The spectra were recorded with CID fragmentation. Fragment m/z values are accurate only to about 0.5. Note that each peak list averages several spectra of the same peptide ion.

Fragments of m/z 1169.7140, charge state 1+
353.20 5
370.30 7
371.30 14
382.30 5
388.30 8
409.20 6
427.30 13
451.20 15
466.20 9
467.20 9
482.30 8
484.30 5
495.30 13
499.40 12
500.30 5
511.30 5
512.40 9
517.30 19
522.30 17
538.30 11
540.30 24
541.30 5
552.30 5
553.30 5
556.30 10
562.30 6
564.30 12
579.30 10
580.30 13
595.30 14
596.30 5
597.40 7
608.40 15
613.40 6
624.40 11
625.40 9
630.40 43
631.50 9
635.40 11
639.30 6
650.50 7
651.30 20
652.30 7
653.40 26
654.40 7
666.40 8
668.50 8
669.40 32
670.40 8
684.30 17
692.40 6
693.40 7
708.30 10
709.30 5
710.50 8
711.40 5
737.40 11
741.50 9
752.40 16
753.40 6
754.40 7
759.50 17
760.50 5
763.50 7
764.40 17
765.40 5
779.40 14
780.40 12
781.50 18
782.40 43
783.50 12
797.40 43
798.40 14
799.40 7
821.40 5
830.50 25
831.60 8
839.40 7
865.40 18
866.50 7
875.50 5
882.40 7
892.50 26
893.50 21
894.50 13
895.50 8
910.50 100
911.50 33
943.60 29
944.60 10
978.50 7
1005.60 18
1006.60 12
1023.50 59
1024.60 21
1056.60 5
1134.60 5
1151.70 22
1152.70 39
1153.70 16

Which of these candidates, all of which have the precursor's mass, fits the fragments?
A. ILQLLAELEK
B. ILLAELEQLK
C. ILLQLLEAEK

B, peptide ILLAELEQLK.

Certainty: 99%
Matched peaks: 517.30 -> y4, 522.30 -> b5-H2O, 540.30 -> b5, 541.30 -> b5 isotope, 630.40 -> y5, 631.50 -> y5 isotope, 635.40 -> b6-H2O, 653.40 -> b6, 654.40 -> b6 isotope, 759.50 -> y6, 760.50 -> y6 isotope, 764.40 -> b7-H2O, 765.40 -> b7-H2O isotope, 782.40 -> b7, 783.50 -> b7 isotope, 830.50 -> y7, 831.60 -> y7 isotope, 892.50 -> b8-H2O, 910.50 -> b8, 911.50 -> b8 isotope, 943.60 -> y8, 944.60 -> y8 isotope, 1005.60 -> b9-H2O, 1006.60 -> b9-H2O isotope, 1023.50 -> b9, 1024.60 -> b9 isotope, 1151.70 -> parent-H2O, 1152.70 -> parent-NH3